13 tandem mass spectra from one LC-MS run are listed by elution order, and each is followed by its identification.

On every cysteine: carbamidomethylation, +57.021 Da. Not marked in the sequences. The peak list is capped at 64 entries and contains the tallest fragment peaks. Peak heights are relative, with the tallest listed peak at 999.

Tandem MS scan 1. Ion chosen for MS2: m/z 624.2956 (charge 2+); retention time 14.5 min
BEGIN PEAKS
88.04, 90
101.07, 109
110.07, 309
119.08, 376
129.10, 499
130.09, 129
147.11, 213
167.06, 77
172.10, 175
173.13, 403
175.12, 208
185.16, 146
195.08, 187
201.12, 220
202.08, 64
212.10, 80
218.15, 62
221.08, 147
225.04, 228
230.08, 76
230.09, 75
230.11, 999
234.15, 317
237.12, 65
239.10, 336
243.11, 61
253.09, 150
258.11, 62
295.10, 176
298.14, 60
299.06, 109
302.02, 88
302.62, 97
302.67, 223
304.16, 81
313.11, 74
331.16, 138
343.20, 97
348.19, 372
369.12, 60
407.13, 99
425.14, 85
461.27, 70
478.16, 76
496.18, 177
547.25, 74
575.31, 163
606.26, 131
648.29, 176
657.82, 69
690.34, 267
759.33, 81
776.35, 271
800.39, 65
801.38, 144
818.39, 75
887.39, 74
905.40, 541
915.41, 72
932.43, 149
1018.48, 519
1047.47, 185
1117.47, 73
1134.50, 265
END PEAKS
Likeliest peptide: ISDNQN(deam)NINSK
Chance of being right: 95%
Runners-up: none
PTMs: deamidation on N6 | Share of listed intensity explained: 36% | Bond coverage: 10 of 10 | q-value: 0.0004 | Species: Echinococcus multilocularis | Order not fixed by the main ion series: none
Peak assignments:
ion	m/z
D immonium	88.04
Q immonium	101.07
y1-H2O	129.10
y1-NH3	130.09
y1	147.11
a2	173.13
b2	201.12
y2	234.15
b3-H2O	298.14
y3-NH3	331.16
y3	348.19
y4	461.27
y5	575.31
y6	690.34
y7-H2O	800.39
y7-NH3	801.38
y7	818.39
y8-NH3	915.41
y8	932.43
y9	1047.47
y10-NH3	1117.47
y10	1134.50

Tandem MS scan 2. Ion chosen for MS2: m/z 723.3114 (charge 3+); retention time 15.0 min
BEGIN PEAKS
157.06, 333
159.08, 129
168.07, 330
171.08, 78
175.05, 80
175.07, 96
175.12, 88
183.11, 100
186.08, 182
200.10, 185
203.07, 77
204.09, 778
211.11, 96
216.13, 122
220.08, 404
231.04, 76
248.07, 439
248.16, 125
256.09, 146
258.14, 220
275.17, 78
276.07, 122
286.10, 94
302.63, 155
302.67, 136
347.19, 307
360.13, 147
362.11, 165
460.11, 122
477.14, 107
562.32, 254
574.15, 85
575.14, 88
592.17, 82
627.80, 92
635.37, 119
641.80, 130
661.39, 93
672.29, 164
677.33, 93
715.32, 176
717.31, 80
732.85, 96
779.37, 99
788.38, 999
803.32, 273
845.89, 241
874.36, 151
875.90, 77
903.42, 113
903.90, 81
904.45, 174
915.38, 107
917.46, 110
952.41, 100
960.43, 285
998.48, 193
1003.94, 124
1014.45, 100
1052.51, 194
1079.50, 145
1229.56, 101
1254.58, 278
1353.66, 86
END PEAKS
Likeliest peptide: CSNDDPSDRTDNEVSKAEK picked at isotope +1
Chance of being right: 90%
Runners-up: none
PTMs: only the fixed ones | Share of listed intensity explained: 45% | Bond coverage: 8 of 18 | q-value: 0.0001 | Species: Echinococcus multilocularis | Order not fixed by the main ion series: P6-E13, S15-K16, A17-K19
Peak assignments:
ion	m/z
internal SD-CO	175.07
internal SD	203.07
internal SK	216.13
a2	220.08
b2	248.07
y2-H2O	258.14
y3	347.19
b3	362.11
b4-NH3	460.11
b4	477.14
y5	562.32
b5-H2O	574.15
b5-NH3	575.14
b5	592.17
y6	661.39
internal PSDRTD	672.29
parent-NH3+++	717.31
y14-H2O++	779.37
y14++	788.38
b14++	803.32
y15++	845.89
y16++	903.42
y17++	960.43
y18++	1003.94

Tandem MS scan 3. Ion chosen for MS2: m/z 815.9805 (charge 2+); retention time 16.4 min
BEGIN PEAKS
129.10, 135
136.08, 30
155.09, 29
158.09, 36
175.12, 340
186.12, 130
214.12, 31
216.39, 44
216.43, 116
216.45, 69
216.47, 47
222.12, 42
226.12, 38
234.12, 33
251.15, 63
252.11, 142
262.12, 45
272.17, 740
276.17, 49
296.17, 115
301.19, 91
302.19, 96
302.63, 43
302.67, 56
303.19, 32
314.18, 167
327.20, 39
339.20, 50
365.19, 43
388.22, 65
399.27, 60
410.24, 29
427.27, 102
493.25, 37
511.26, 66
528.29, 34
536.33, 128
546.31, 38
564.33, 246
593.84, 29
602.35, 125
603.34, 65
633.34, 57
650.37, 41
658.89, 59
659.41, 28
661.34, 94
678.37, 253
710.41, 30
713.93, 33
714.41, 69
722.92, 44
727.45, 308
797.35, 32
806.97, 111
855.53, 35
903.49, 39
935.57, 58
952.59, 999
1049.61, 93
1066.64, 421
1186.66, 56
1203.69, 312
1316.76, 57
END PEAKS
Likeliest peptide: GKQIHNPKPLQITR picked at isotope +1
Chance of being right: 99%
Runners-up: none
PTMs: none | Share of listed intensity explained: 70% | Bond coverage: 9 of 13 | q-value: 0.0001 | Species: Echinococcus multilocularis | Order not fixed by the main ion series: G1-K2, P9-I12
Peak assignments:
ion	m/z
y1-NH3	158.09
y1	175.12
b2	186.12
internal IH	251.15
internal HN	252.11
y2	276.17
b3-H2O	296.17
b3	314.18
internal PLQ	339.20
internal IHN	365.19
a4	399.27
b4-NH3	410.24
b4	427.27
internal QIHN	493.25
a5	536.33
b5-H2O	546.31
b5	564.33
y10-NH3++	593.84
y10++	602.35
y11-NH3++	650.37
y11++	658.89
b6-NH3	661.34
b6	678.37
y6-NH3	710.41
y12-H2O++	713.93
y12-NH3++	714.41
y12++	722.92
y6	727.45
parent-NH3++	806.97
y7	855.53
y8-NH3	935.57
y8	952.59
y9-NH3	1049.61
y9	1066.64
y10-NH3	1186.66
y10	1203.69
y11	1316.76

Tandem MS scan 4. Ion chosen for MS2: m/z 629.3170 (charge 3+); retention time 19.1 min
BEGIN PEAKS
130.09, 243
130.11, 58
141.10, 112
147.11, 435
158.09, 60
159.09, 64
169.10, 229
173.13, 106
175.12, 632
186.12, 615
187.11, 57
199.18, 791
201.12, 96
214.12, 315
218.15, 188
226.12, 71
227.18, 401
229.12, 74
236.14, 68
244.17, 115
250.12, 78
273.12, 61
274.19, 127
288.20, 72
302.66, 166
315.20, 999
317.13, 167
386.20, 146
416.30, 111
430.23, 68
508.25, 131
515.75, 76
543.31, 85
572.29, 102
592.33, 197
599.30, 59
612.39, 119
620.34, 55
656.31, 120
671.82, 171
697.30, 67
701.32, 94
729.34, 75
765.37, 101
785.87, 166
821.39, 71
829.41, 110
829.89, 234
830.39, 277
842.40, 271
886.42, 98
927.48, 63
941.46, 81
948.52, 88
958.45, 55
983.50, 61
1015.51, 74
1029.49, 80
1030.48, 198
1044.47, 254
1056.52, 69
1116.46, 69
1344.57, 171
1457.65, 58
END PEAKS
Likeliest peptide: LLEGRKDDEGNDLDPAK picked at isotope +1
Chance of being right: 99%
Runners-up: none
PTMs: none | Share of listed intensity explained: 47% | Bond coverage: 10 of 16 | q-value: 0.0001 | Species: Echinococcus multilocularis | Order not fixed by the main ion series: G4-D8, G10-D12
Peak assignments:
ion	m/z
y1-NH3	130.09
internal PA-CO	141.10
y1	147.11
internal PA	169.10
a2	199.18
y2-NH3	201.12
y2	218.15
b2	227.18
internal DL	229.12
y3	315.20
y4	430.23
y5	543.31
b12++	671.82
y14++	765.37
b14++	785.87
y8	829.41
y15++	829.89
y15++ isotope	830.39
y16++	886.42
b8	927.48
y9	958.45
b9	1056.52

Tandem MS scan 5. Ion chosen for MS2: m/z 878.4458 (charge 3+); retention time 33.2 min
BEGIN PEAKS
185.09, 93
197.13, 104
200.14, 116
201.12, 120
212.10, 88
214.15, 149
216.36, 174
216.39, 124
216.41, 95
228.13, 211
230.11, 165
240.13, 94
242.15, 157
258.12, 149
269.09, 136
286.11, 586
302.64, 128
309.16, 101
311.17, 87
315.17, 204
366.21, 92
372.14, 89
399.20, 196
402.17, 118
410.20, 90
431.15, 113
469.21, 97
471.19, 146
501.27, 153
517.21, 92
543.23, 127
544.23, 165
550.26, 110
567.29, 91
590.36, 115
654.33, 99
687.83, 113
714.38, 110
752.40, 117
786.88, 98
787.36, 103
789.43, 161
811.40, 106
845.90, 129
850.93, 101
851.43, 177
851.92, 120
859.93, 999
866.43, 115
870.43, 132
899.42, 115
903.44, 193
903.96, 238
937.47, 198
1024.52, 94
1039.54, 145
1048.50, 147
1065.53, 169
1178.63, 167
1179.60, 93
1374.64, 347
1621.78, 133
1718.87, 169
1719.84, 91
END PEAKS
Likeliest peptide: NGNISVQISPPNTMIQANGGFSKEK picked at isotope +2
Chance of being right: 85%
Runners-up: other [15%]
PTMs: none | Share of listed intensity explained: 56% | Bond coverage: 10 of 24 | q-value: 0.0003 | Species: Echinococcus multilocularis | Order not fixed by the main ion series: N1-N3, S5-I8, P11-M14, G19-K25
Peak assignments:
ion	m/z
internal SP	185.09
internal NI-CO	200.14
internal IS	201.12
internal PN	212.10
internal QI-CO	214.15
internal NI	228.13
internal QI	242.15
a3	258.12
b3-NH3	269.09
b3	286.11
internal PPN	309.16
y5-NH3++	311.17
internal NIS	315.17
b4	399.20
internal PPNT	410.20
b5-NH3	469.21
b6-H2O	567.29
internal PPNTMI	654.33
y7	752.40
y15++	811.40
y16-H2O++	850.93
y16-NH3++	851.43
y16++	859.93
y8	866.43
y17++	903.44
y9	937.47
y10-NH3	1048.50
y10	1065.53
y11	1178.63
y15	1621.78
y16	1718.87

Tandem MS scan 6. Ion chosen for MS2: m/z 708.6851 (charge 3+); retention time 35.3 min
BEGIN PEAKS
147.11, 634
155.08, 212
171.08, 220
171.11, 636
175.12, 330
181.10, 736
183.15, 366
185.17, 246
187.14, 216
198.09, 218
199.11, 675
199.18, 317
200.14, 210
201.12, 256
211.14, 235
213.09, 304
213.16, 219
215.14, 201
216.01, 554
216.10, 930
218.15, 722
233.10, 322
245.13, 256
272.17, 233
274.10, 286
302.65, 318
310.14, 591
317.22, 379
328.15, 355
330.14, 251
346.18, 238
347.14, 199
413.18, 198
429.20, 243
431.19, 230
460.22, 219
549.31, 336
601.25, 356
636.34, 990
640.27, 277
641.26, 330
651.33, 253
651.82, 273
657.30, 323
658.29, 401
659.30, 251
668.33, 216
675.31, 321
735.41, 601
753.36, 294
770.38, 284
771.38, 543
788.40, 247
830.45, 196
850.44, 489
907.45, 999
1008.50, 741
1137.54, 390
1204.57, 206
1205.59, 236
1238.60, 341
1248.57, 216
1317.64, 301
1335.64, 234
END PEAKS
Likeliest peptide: TNNTMLLPTETGDVSTMVAK picked at isotope +1
Chance of being right: 99%
Runners-up: none
PTMs: none | Share of listed intensity explained: 75% | Bond coverage: 16 of 19 | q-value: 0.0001 | Species: Echinococcus multilocularis | Order not fixed by the main ion series: T1-N2, M5-L6, T16-M17
Peak assignments:
ion	m/z
y1	147.11
internal VA	171.11
internal PT-H2O	181.10
internal LP-CO	183.15
b2-H2O	198.09
internal PT	199.11
y2-H2O	200.14
y2-NH3	201.12
internal LP	211.14
b2	216.10
y2	218.15
internal TM	233.10
internal ML	245.13
internal TGD	274.10
internal PTE-H2O	310.14
y3	317.22
internal PTE	328.15
b3	330.14
internal TML	346.18
internal NTM	347.14
b4-H2O	413.18
internal PTET	429.20
b4	431.19
internal NTML	460.22
y5	549.31
internal PTETGD	601.25
y6	636.34
b6-H2O	657.30
b6-NH3	658.29
y13++	668.33
b6	675.31
y7	735.41
b7-H2O	770.38
b7-NH3	771.38
b7	788.40
y8	850.44
y9	907.45
y10	1008.50
y11	1137.54
y12	1238.60
y13-H2O	1317.64
y13	1335.64

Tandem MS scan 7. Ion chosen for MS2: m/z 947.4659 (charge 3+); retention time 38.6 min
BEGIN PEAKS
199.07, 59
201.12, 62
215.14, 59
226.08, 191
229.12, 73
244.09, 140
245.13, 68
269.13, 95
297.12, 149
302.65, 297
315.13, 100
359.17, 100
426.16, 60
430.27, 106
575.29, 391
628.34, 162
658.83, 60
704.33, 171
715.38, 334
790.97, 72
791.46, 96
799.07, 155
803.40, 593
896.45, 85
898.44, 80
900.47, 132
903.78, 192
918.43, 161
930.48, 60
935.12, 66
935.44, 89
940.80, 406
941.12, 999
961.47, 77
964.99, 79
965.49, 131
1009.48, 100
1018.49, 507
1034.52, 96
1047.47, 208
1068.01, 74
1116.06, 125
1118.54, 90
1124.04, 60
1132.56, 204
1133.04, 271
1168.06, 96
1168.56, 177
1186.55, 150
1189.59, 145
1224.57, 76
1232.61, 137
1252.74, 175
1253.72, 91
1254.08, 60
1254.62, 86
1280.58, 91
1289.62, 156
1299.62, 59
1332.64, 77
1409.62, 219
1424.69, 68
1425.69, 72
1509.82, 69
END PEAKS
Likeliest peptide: ENAEFYREQLELLREDVEAQNSR picked at isotope +2
Chance of being right: 99%
Runners-up: none
PTMs: none | Share of listed intensity explained: 73% | Bond coverage: 15 of 22 | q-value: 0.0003 | Species: Echinococcus multilocularis | Order not fixed by the main ion series: E4-R7, Q9-L10, L13-R14, Q20-S22
Peak assignments:
ion	m/z
internal VE-CO	201.12
b2-H2O	226.08
internal VE	229.12
b2	244.09
y2-NH3	245.13
b3-H2O	297.12
b3	315.13
y3-NH3	359.17
b4-H2O	426.16
y5	575.29
y11++	658.83
y6	704.33
y12++	715.38
y7	803.40
b14++	896.45
y15++	900.47
y22+++	903.78
y8	918.43
parent-H2O+++	940.80
parent-NH3+++	941.12
y16++	964.99
y16++ isotope	965.49
b16-H2O++	1009.48
b16++	1018.49
y17-NH3++	1034.52
y9	1047.47
b17++	1068.01
y18-NH3++	1116.06
b18-NH3++	1124.04
b18++	1132.56
b19++	1168.06
b19++ isotope	1168.56
y10-NH3	1186.55
y19-NH3++	1189.59
b10	1280.58
y21-NH3++	1289.62
y11-NH3	1299.62
b22++	1332.64
b11	1409.62

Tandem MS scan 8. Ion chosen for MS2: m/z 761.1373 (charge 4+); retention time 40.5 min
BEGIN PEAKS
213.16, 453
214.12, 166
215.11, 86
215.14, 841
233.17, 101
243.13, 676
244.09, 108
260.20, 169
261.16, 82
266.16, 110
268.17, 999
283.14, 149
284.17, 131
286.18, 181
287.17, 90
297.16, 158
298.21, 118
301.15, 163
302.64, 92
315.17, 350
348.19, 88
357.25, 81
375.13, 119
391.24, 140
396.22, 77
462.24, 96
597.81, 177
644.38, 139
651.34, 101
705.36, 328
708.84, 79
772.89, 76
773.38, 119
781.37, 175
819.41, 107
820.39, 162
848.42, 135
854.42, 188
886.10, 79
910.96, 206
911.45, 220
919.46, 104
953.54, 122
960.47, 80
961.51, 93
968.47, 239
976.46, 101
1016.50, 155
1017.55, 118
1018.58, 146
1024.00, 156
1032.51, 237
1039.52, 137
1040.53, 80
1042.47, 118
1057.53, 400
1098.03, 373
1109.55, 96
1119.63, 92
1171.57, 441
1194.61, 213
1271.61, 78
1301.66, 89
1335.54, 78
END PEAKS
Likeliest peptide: ATLVNSLFMQDLYKDREPVDANEMIK picked at isotope +1
Chance of being right: 95%
Runners-up: none
PTMs: none | Share of listed intensity explained: 65% | Bond coverage: 18 of 25 | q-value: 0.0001 | Species: Echinococcus multilocularis | Order not fixed by the main ion series: A1-L3, S6-L7, R16-E17, A21-E23, I25-K26
Peak assignments:
ion	m/z
internal LV	213.16
internal VN	214.12
internal TL	215.14
internal LF-CO	233.17
internal QD	244.09
y2	260.20
internal LF	261.16
b3-H2O	268.17
internal VNS-H2O	283.14
b3	286.18
internal NSL-H2O	297.16
internal VNS	301.15
internal NSL	315.17
internal SLF	348.19
internal MQD	375.13
y3	391.24
internal NSLF	462.24
y11++	651.34
y6	705.36
y12++	708.84
y13++	772.89
y19+++	781.37
y7	820.39
y14++	854.42
y22+++	886.10
y15++	910.96
y8	919.46
b9-NH3	960.47
y16++	968.47
y9	1016.50
y17-NH3++	1024.00
y17++	1032.51
y18++	1098.03
y19++	1171.57
y21++	1271.61
y11	1301.66

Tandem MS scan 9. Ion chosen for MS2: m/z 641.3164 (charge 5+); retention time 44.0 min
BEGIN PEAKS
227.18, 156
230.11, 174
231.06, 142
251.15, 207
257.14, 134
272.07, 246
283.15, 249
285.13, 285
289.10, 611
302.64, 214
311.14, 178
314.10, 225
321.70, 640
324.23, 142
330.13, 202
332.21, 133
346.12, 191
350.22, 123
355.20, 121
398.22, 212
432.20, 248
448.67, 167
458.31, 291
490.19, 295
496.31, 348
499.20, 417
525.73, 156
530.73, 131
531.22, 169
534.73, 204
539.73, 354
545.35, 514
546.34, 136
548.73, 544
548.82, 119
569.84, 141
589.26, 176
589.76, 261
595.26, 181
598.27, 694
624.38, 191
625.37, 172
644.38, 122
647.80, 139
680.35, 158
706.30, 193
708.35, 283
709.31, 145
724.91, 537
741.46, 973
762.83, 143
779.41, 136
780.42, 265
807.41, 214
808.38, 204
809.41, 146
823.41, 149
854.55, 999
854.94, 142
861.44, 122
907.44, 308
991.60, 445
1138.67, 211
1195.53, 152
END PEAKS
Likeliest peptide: CQGGNNAGHTVVVDDTQYFFHLVPSGIIR picked at isotope +1
Chance of being right: 95%
Runners-up: none
PTMs: only the fixed ones | Share of listed intensity explained: 73% | Bond coverage: 15 of 28 | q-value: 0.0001 | Species: Echinococcus multilocularis | Order not fixed by the main ion series: C1-Q2, G4-H9, T16-Q17, Y18-F19, P24-S25, G26-R29
Peak assignments:
ion	m/z
internal II	227.18
internal TQ	230.11
internal DD	231.06
internal HL	251.15
internal FH-CO	257.14
b2-NH3	272.07
internal YF-CO	283.15
internal FH	285.13
b2	289.10
internal YF	311.14
y6++	321.70
internal VDD	330.13
b3	346.12
internal HLV	350.22
internal PSGI	355.20
internal FHL	398.22
internal FFH	432.20
b9++	448.67
y4	458.31
b10-H2O++	490.19
y9++	496.31
b10++	499.20
b11-H2O++	539.73
b11++	548.73
y10++	569.84
b12-H2O++	589.26
b12-NH3++	589.76
internal YFFH	595.26
b12++	598.27
y6-H2O	624.38
y6-NH3	625.37
b13++	647.80
y12++	724.91
y7	741.46
b15++	762.83
y13-NH3++	780.42
y8	854.55
y9	991.60
y10	1138.67
b12	1195.53

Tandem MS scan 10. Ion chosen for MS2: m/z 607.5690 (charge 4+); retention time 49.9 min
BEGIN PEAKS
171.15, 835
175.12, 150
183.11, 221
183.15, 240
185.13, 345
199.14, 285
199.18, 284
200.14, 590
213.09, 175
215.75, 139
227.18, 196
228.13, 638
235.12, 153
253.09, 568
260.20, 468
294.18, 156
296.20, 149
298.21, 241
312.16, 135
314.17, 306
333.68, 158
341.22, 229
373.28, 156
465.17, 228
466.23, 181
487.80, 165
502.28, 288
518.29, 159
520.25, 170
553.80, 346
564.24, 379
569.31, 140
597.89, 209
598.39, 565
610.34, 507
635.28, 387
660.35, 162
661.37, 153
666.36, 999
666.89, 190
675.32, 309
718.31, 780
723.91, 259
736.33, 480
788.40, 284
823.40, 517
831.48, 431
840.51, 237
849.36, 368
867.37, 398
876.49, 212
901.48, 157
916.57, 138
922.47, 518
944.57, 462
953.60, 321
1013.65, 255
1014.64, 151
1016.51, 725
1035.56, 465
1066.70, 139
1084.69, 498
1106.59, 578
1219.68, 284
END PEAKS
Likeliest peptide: DHPDVATMLNILALVYRDQNK picked at isotope +1
Chance of being right: 99%
Runners-up: none
PTMs: none | Share of listed intensity explained: 36% | Bond coverage: 13 of 20 | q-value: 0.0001 | Species: Echinococcus multilocularis | Order not fixed by the main ion series: D1-H2, P3-D4, V15-Y16, R17-K21
Peak assignments:
ion	m/z
b2	253.09
internal ILA	298.21
internal PDV	312.16
internal LNI	341.22
b4	465.17
y8++	518.29
y9++	553.80
b5	564.24
y10++	610.34
b6	635.28
y5	660.35
y11++	666.89
b7-H2O	718.31
y12++	723.91
b7	736.33
b8-H2O	849.36
b8	867.37
y7	922.47
y8	1035.56
y9	1106.59
y10	1219.68

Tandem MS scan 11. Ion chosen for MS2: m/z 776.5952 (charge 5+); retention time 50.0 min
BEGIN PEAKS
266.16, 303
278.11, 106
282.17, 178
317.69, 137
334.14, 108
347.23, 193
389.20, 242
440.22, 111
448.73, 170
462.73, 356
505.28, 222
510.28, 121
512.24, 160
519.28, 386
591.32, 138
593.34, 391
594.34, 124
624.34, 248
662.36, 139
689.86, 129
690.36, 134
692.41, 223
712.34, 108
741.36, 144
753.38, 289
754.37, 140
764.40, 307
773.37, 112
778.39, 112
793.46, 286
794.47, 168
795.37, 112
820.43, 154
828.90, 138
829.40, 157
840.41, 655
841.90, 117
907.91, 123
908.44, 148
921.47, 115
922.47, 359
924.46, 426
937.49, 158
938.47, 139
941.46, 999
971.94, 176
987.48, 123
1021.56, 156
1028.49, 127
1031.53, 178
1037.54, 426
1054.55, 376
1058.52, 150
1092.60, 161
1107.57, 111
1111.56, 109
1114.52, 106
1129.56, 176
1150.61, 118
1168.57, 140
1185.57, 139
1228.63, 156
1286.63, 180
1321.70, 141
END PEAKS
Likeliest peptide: HKPEVADFLINNYDVFFKHYLTMLTSENYVTK picked at isotope +2
Chance of being right: 98%
Runners-up: none
PTMs: none | Share of listed intensity explained: 52% | Bond coverage: 17 of 31 | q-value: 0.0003 | Species: Echinococcus multilocularis | Order not fixed by the main ion series: H1-K2, P3-V5, I10-N12, V15-L21, N28-Y29, V30-K32
Peak assignments:
ion	m/z
b2	266.16
internal NY	278.11
internal ADF	334.14
y3	347.23
b7++	389.20
b8++	462.73
internal PEVAD	512.24
b9++	519.28
b5	591.32
y5	624.34
b6	662.36
b12++	689.86
b12++ isotope	690.36
y6	753.38
y13-NH3++	773.37
b14++	828.90
b14++ isotope	829.40
y7	840.41
y14-NH3++	841.90
b8	924.46
y8	941.46
b9	1037.54
y9	1054.55
y19++	1168.57
y10	1185.57
y11	1286.63

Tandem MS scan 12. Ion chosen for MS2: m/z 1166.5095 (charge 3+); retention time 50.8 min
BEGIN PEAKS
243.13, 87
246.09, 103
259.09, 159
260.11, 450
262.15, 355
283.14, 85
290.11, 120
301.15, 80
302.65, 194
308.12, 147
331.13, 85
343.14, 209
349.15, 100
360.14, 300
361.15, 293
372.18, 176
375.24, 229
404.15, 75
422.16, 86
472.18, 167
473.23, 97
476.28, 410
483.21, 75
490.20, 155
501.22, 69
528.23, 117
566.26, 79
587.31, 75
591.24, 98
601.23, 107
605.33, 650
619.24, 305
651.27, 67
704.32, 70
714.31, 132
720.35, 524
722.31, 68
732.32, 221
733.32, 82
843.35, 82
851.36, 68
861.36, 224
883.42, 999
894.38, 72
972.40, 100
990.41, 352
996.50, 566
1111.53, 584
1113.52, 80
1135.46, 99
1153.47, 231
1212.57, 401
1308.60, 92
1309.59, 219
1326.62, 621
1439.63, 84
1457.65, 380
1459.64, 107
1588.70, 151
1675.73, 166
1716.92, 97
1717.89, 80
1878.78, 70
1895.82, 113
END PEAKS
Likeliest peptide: CVTEELEEYFSNVGYSMMNTDIYDETLSR picked at isotope +2
Chance of being right: 95%
Runners-up: none
PTMs: only the fixed ones | Share of listed intensity explained: 86% | Bond coverage: 22 of 28 | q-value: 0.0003 | Species: Echinococcus multilocularis | Order not fixed by the main ion series: C1-V2, F10-V13, G14-Y15, S28-R29
Peak assignments:
ion	m/z
internal EL	243.13
internal MN	246.09
internal EE	259.09
b2	260.11
y2	262.15
internal GYS-H2O	290.11
internal SNV	301.15
internal GYS	308.12
b3-H2O	343.14
internal FSN	349.15
internal TEE	360.14
b3	361.15
internal EEL	372.18
y3	375.24
b4-H2O	472.18
y4	476.28
b4	490.20
internal EELE	501.22
y5-H2O	587.31
a5	591.24
b5-H2O	601.23
y5	605.33
b5	619.24
b6-H2O	714.31
y6	720.35
b6	732.32
b7-H2O	843.35
b7	861.36
y7	883.42
b8-H2O	972.40
b8	990.41
y8	996.50
y9	1111.53
b9-H2O	1135.46
b9	1153.47
y10	1212.57
y11-H2O	1308.60
y11-NH3	1309.59
y11	1326.62
y12	1457.65
y13	1588.70
y14	1675.73
y16-NH3	1878.78
y16	1895.82

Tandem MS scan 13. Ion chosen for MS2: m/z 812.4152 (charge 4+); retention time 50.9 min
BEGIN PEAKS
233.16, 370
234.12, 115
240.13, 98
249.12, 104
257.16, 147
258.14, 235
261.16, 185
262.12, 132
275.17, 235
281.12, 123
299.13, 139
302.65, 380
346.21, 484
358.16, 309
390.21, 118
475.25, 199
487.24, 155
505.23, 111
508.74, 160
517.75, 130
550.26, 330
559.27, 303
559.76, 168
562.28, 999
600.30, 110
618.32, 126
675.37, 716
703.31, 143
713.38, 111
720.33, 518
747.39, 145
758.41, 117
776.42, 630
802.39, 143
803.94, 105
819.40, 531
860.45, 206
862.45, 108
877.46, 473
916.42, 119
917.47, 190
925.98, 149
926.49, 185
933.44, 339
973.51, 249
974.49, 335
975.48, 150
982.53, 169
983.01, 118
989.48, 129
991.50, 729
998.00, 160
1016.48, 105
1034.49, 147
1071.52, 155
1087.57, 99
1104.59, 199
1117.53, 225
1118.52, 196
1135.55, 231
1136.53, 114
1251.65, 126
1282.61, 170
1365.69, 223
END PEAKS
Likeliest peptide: KNFNSEVNTTFIEDLKNFLNTTLSEAQK picked at isotope +1
Chance of being right: 99%
Runners-up: none
PTMs: none | Share of listed intensity explained: 83% | Bond coverage: 21 of 27 | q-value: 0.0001 | Order not fixed by the main ion series: K1-F3, N4-E6, E13-D14, Q27-K28
Peak assignments:
ion	m/z
internal FI-CO	233.16
internal NF-CO	234.12
internal TF	249.12
y2-H2O	257.16
y2-NH3	258.14
internal FI	261.16
internal NF	262.12
y2	275.17
y3	346.21
internal IED	358.16
b3	390.21
y4	475.25
internal FIED	505.23
b9-H2O++	508.74
b9++	517.75
b10-H2O++	559.27
b10-NH3++	559.76
y5	562.28
y6	675.37
b6-NH3	703.31
b6	720.33
y13++	747.39
y7-H2O	758.41
y7	776.42
b7-NH3	802.39
y14++	803.94
b7	819.40
y8-NH3	860.45
y8	877.46
b8-NH3	916.42
y16-NH3++	917.47
y16++	925.98
b8	933.44
y9-NH3	974.49
y17++	982.53
b17-NH3++	989.48
y9	991.50
b17++	998.00
b9-H2O	1016.48
b9	1034.49
b18++	1071.52
y10-NH3	1087.57
y10	1104.59
b10-H2O	1117.53
b10-NH3	1118.52
b10	1135.55
y11	1251.65
b11	1282.61
y12	1365.69

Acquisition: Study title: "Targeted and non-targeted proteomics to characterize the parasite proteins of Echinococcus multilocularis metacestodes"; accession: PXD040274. The sample derives from Echinococcus multilocularis. Recorded for this sample: material: metacestode vesicle tissue; method: nanoLC C18, Q Exactive, data-dependent label-free. Proteins were cut into peptides with trypsin. Spectra were acquired by HCD fragmentation.